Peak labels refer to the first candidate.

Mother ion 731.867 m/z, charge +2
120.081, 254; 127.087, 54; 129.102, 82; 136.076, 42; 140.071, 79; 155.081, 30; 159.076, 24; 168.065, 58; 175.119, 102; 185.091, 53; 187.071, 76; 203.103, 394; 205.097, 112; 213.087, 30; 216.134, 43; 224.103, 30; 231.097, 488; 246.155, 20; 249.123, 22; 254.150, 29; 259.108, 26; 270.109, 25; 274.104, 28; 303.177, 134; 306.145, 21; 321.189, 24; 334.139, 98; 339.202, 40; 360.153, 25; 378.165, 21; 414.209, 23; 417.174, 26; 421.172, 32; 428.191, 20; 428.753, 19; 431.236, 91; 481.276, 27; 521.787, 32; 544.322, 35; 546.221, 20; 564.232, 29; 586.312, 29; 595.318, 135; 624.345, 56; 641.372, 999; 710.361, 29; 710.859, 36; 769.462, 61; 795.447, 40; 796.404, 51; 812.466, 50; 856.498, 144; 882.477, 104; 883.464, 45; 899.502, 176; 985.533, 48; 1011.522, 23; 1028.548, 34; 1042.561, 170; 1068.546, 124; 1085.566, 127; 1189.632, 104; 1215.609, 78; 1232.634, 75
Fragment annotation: -
Candidate sequences: no confident match
Observed mass: 1461.719 Da

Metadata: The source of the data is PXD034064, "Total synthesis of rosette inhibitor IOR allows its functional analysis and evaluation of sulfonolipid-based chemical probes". Enzyme: trypsin.